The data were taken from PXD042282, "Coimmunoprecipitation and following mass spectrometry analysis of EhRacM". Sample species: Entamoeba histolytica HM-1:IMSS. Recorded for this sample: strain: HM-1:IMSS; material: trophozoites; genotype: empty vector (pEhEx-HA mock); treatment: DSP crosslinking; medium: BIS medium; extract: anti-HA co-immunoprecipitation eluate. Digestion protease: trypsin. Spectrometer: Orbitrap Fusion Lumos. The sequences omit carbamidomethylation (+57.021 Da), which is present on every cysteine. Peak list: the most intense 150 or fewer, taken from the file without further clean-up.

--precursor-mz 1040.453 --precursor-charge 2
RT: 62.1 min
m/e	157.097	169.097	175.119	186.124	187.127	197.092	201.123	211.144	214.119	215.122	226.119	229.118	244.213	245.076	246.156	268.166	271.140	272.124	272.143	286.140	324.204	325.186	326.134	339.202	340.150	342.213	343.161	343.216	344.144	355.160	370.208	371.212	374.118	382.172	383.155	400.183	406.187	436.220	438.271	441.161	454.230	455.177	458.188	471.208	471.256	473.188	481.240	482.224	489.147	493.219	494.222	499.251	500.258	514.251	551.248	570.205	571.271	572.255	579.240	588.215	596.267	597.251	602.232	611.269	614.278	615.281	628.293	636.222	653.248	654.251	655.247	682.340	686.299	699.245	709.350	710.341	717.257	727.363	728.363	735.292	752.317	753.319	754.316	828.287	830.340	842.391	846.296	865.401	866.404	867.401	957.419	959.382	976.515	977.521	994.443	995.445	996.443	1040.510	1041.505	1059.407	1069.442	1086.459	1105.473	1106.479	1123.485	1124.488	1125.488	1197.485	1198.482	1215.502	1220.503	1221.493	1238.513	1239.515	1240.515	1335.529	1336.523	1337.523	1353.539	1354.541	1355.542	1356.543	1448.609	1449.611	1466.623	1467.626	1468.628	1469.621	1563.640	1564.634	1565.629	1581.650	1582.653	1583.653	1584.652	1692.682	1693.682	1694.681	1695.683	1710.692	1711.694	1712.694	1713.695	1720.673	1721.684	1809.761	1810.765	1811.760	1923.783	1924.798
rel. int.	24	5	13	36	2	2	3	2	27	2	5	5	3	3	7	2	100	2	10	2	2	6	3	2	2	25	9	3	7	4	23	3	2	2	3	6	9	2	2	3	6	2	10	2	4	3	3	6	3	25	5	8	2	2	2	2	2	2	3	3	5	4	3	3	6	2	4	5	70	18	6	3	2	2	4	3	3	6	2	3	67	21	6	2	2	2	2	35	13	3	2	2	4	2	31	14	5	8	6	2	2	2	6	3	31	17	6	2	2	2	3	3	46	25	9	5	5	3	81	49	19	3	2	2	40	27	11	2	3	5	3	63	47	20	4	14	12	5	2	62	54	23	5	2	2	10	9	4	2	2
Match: GVNVEDLDDEEIVCSCAR
How sure: confident
Modified residues: only the fixed ones; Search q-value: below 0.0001; Protein: Nitrogen fixation protein NifU (EHI_049620, A0A8U0WQ51); Residues whose order the peaks leave open: G1-V2
Assigned peaks: 175.119 y1; 246.156 y2; 406.187 y3; 493.219 y4; 653.248 y5; 752.317 y6; 865.401 y7; 994.443 y8; 1123.485 y9; 1238.513 y10; 1353.539 y11; 1466.623 y12; 1581.650 y13; 1710.692 y14; 1809.761 y15; 157.097 b2; 271.140 b3; 370.208 b4; 499.251 b5; 614.278 b6; 727.363 b7; 842.391 b8; 957.419 b9; 1086.459 b10; 1215.502 b11; 636.222 y5-NH3; 735.292 y6-NH3; 1105.473 y9-H2O; 1220.503 y10-H2O; 1221.493 y10-NH3; 1335.529 y11-H2O; 1336.523 y11-NH3; 1448.609 y12-H2O; 1563.640 y13-H2O; 1564.634 y13-NH3; 1692.682 y14-H2O; 481.240 b5-H2O; 482.224 b5-NH3; 596.267 b6-H2O; 597.251 b6-NH3; 709.350 b7-H2O; 710.341 b7-NH3; 1197.485 b11-H2O; 1198.482 b11-NH3; 342.213 a4; 471.256 a5; 186.124 internal VN-CO; 201.123 internal VE-CO; 214.119 internal VN; 229.118 internal VE; 245.076 internal ED; 326.134 internal VED-H2O; 343.161 internal NVE; 344.144 internal VED; 374.118 internal DEE; 458.188 internal NVED; 473.188 internal EDLD; 489.147 internal DDEE; 187.127 internal VN-CO isotope; 215.122 internal VN isotope; 272.143 b3 isotope; 343.216 a4 isotope; 371.212 b4 isotope; 494.222 y4 isotope; 500.258 b5 isotope; 615.281 b6 isotope; 654.251 y5 isotope; 728.363 b7 isotope; 753.319 y6 isotope; 754.316 y6 2nd isotope; 866.404 y7 isotope; 867.401 y7 2nd isotope; 995.445 y8 isotope; 996.443 y8 2nd isotope; 1106.479 y9-H2O isotope; 1124.488 y9 isotope; 1125.488 y9 2nd isotope; 1239.515 y10 isotope; 1240.515 y10 2nd isotope; 1337.523 y11-NH3 isotope; 1354.541 y11 isotope; 1355.542 y11 2nd isotope; 1356.543 y11 3rd isotope; 1449.611 y12-H2O isotope; 1467.626 y12 isotope; 1468.628 y12 2nd isotope; 1469.621 y12 3rd isotope; 1565.629 y13-NH3 isotope; 1582.653 y13 isotope; 1583.653 y13 2nd isotope; 1584.652 y13 3rd isotope; 1693.682 y14-H2O isotope; 1694.681 y14-H2O 2nd isotope; 1695.683 y14-H2O 3rd isotope; 1711.694 y14 isotope; 1712.694 y14 2nd isotope; 1713.695 y14 3rd isotope; 1810.765 y15 isotope; 1811.760 y15 2nd isotope